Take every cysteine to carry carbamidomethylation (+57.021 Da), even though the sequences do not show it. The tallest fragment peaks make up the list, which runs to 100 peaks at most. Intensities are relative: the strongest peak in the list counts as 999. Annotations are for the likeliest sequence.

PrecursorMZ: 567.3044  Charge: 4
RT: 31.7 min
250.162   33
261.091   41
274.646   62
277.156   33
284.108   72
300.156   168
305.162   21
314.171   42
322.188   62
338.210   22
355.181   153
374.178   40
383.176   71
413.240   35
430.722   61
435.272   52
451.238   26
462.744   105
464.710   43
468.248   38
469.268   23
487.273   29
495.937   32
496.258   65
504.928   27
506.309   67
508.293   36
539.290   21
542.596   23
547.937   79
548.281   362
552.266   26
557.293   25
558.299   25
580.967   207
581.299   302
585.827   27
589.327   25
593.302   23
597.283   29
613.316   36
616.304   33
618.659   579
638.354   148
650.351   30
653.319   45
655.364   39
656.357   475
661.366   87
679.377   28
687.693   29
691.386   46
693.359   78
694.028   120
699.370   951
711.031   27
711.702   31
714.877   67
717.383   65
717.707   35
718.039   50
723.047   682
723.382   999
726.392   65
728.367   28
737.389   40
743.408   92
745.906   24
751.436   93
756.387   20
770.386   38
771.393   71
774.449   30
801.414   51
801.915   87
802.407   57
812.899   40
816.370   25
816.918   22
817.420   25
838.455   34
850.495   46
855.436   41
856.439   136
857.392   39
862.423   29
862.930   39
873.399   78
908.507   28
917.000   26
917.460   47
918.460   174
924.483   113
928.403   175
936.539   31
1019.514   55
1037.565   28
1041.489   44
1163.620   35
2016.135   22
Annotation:
ion	m/z
y19 3+ M+1	723.382
y18 3+	699.370
y19 3+	723.047
y16 3+	618.659
y17 3+	656.357
y15 3+ M+1	581.299
y15 3+	580.967
b3	300.156
y14 3+	547.937
y4	506.309
b13 2+	714.877
y2	322.188
y3	435.272
y6	691.386
internal AEI	314.171
y13-NH3 2+	737.389
y14-NH3 2+	812.899
y15-NH3 2+ M+1	862.930
b4	413.240
y10	1163.620
y7	838.455
b12 2+	650.351
y15-NH3 2+	862.423
b15 2+ M+1	817.420
y13 2+	745.906
b15 2+	816.918
y2-NH3	305.162
ID: VAEILVENGRPVEFGQALFR plus a sodium ion in place of a proton (+21.982 Da), site not determined [high]

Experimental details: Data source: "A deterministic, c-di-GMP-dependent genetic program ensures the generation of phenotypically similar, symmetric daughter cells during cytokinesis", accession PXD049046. Organism of origin: Myxococcus xanthus. The digestion used trypsin. Spectra were acquired by HCD fragmentation; the instrument was Orbitrap Exploris 480.